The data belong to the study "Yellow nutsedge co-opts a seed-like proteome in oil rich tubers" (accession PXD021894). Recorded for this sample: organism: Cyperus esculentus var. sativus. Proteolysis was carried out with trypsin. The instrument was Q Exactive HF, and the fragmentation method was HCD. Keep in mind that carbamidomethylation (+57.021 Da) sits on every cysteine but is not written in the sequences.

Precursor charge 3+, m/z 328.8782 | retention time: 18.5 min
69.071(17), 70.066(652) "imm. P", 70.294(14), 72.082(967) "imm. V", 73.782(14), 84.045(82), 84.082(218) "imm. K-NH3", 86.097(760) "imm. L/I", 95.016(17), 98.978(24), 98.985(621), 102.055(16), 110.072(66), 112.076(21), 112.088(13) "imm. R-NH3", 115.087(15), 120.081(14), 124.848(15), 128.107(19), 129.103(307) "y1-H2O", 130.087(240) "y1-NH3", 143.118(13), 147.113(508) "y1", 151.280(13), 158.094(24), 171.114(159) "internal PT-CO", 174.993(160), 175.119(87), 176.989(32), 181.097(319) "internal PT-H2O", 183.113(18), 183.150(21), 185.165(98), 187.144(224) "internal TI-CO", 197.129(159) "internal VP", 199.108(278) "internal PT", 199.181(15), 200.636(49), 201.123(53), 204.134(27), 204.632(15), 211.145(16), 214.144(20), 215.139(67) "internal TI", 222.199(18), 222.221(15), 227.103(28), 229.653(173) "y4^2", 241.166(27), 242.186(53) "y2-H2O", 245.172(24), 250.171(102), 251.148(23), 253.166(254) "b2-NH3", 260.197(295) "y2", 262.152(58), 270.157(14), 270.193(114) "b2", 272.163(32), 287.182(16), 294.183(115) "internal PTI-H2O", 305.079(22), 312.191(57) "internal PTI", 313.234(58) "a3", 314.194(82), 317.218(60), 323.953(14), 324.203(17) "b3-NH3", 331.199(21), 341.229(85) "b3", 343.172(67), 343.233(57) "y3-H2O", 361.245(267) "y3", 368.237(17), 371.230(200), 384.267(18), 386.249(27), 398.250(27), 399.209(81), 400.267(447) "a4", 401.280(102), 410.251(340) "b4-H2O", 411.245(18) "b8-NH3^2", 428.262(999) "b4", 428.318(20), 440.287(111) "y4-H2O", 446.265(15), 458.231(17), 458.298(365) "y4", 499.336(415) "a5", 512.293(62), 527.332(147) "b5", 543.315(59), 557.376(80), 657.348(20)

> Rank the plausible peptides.
IRASVPTIK
Assignment confidence: 0.99

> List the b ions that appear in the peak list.
b2, b3, b4 and b5.

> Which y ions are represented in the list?
y1, y2, y3 and y4.

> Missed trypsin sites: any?
1 in total, after R2.

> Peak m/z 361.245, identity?
It is y3 at m/z 361.245: the last 3 residues (TIK), charge 1+.